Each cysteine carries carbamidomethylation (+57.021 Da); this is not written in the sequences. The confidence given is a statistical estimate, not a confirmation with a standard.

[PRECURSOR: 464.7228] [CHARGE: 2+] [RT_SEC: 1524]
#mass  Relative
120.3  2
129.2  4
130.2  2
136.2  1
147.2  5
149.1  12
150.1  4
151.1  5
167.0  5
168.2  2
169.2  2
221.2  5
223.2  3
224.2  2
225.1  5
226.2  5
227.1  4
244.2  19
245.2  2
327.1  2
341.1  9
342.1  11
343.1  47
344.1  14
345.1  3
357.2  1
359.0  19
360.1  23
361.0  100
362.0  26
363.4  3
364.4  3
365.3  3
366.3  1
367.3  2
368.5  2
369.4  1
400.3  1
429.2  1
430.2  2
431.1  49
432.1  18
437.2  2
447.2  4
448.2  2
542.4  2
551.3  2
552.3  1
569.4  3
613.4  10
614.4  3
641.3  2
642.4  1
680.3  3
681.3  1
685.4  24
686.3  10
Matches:
1. TFEGIDPK with a sodium ion in place of a proton (+21.982 Da) (unlocalised) - probable, 90%
Source protein: Rab GDP dissociation inhibitor beta (GDI2, P50395)
Protein positions: 157-164
Measured neutral mass: 927.431 Da
Annotation: 129.2 -> y1-18 | 147.2 -> y1 | 221.2 -> a2 | 244.2 -> y2 | 341.1 -> y6^2 or y3-18 | 342.1 -> y3-17 | 359.0 -> y3 | 680.3 -> y6 | 681.3 -> y6 M+1 | 685.4 -> b6 | 686.3 -> b6 M+1

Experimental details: Sample species: Homo sapiens. The proteins underwent trypsin digestion. The measurements used Orbitrap Fusion as the mass spectrometer and HCD for fragmentation. Fragment tolerance: 0.5 m/z.